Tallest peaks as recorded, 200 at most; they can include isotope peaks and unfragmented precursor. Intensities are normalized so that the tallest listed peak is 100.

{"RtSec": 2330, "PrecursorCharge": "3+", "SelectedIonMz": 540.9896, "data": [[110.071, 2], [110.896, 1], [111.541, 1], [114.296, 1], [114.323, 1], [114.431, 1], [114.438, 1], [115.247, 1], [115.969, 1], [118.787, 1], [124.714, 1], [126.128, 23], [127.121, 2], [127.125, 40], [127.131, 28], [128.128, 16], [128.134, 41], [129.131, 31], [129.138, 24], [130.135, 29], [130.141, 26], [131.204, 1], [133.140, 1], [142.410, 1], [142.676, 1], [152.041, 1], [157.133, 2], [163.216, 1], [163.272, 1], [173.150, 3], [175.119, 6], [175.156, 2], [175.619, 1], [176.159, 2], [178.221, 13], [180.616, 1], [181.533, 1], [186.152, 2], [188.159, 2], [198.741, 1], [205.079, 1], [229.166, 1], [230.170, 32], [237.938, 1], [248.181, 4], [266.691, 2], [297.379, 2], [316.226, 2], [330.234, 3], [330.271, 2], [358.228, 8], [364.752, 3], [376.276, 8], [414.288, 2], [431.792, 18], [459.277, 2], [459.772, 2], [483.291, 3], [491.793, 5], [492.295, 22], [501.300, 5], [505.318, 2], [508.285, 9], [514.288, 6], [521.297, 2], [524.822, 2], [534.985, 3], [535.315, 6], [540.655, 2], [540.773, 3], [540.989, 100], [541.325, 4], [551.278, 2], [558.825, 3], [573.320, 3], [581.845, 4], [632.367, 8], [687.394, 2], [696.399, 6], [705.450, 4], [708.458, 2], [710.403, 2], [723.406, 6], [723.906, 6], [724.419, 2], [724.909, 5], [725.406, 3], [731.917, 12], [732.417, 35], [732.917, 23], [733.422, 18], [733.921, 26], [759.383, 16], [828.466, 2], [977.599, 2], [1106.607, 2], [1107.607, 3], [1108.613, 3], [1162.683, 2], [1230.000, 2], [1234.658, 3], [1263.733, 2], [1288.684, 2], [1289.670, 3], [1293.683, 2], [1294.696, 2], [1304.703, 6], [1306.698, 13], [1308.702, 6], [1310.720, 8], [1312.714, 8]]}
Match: (+229.16)-QTNADK(+229.16)EK(+229.16)
Confidence in the match: 0.99
PTMs: a TMT 6/10/11-plex tag on the N-terminus, a TMT 6/10/11-plex tag on K6 and a TMT 6/10/11-plex tag on K8
Calculated mass: 1619.9451 Da
Precursor mass error: +1.1 ppm
Bond coverage: 7 of 7
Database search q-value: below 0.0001
Protein: Thyroid hormone receptor-associated protein 3 (Thrap3, Q569Z6)
Taxon: Mus musculus
Neutral mass: 1619.947 Da
Assignments:
- y1+, 376.276
- y2+, 505.318
- y3++, 431.792
- y4+, 977.599
- y5++, 524.822
- y6+, 1162.683
- y6++, 581.845
- y7+, 1263.733
- y7++, 632.367
- b1+, 358.228
- b2+, 459.277
- b3+, 573.320
- b5+, 759.383
- b6++, 558.825
- a1+, 330.234
- precursor-H2O+++, 534.985
- precursor-NH3+++, 535.315
- precursor+++, 540.989
- intact tag, 230.170
- tag reporter, 126.128
- tag reporter, 127.121
- tag reporter, 127.125
- tag reporter, 127.131
- tag reporter, 128.128
- tag reporter, 128.134
- tag reporter, 129.131
- tag reporter, 129.138
- tag reporter, 130.135
- tag reporter, 130.141
- precursor+++ 13C, 541.325

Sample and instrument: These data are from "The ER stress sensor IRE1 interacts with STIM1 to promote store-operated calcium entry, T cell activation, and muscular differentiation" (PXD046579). Sampled organism(s): Mus musculus. Sample conditions: strain: mouse embryonic fibroblasts; material: cells; medium: 25 mM glucose medium; extract: Fe-NTA phosphopeptide enrichment; mixed genotypes: IRE1 knockout and IRE1 knockout with IRE1-HA re-expression. Digestion: trypsin. Instrument: Orbitrap Fusion Lumos (fragmentation by HCD).